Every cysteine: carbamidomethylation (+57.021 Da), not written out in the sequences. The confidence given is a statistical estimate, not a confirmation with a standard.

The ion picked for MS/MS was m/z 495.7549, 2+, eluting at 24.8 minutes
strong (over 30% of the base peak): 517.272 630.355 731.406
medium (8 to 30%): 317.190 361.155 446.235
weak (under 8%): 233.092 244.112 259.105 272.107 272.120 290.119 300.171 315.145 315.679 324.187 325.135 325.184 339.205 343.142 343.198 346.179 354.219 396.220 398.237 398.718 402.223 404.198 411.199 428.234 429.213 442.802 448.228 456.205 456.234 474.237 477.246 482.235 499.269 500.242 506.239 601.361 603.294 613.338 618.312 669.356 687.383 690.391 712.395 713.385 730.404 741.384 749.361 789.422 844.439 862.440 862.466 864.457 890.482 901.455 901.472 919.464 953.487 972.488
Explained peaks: [(317.19, "y3 +AAR"), (446.24, "y4 +E"), (517.27, "y5 +A"), (630.36, "y6 +L"), (315.68, "y6++"), (731.41, "y7 +T"), (862.44, "y8 +M"), (919.46, "y9 +G"), (361.16, "b4"), (474.24, "b5 +L"), (300.17, "y3-NH3"), (429.21, "y4-NH3"), (499.27, "y5-H2O"), (500.24, "y5-NH3"), (613.34, "y6-NH3"), (713.39, "y7-H2O"), (844.44, "y8-H2O"), (901.46, "y9-H2O"), (343.14, "b4-H2O"), (456.23, "b5-H2O"), (272.11, "int. GMT-H2O"), (290.12, "int. GMT"), (346.18, "int. MTL")]
Proposed peptide: AGMTLAEAAR
How sure: very high, 99%
Modifications: none
Molecular formula: C40H71N13O14S
Calculated mass: 989.4964 Da
Precursor error: -1.2 ppm
Bonds covered: 7 of 9
From protein: Histidinol-phosphate aminotransferase 2 (hisC2, Q9A5B6)
Species: Caulobacter vibrioides
Order taken from the database: A8-R10

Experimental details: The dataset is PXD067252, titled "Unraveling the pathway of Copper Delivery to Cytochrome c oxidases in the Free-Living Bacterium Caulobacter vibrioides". Sample: Caulobacter vibrioides NA1000. Sample conditions: strain: NA1000; material: whole cells. The digest was prepared with trypsin. The experiment used timsTOF Pro as its mass spectrometer.